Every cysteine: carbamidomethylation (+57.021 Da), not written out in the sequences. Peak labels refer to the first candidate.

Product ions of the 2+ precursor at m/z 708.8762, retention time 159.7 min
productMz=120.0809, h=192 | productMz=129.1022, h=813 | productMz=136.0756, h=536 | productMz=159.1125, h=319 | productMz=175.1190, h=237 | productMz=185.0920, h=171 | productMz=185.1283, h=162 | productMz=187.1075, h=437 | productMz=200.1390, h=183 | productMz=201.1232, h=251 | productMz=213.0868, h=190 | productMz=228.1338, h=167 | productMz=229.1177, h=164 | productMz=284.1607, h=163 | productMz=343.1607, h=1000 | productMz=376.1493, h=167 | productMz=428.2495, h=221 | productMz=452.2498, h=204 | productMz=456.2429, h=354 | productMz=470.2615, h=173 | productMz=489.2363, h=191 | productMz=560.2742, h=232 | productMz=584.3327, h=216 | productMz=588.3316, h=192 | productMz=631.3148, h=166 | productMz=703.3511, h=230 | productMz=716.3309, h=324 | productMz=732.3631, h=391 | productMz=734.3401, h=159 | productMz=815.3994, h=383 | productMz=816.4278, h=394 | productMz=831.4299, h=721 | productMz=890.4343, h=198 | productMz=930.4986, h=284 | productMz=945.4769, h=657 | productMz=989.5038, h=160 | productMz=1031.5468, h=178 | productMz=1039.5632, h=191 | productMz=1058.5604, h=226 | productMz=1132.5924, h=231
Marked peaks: 175.1190 = y1, 890.4343 = y7, 989.5038 = y8, 428.2495 = b5
Best match: ASGVLVEEVTWAR
Confidence in the match: 90%
Chemical formula: C63H101N17O20 | Calculated mass: 1415.7409 Da | Mass error: -2.1 ppm | Matched intensity: 7% | Bond coverage: 3 of 12

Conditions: Experimental condition: organism: Synechococcus; treatment: uninfected. Proteins were digested with trypsin. The mass spectrometer used was Q Exactive, with HCD as the fragmentation method.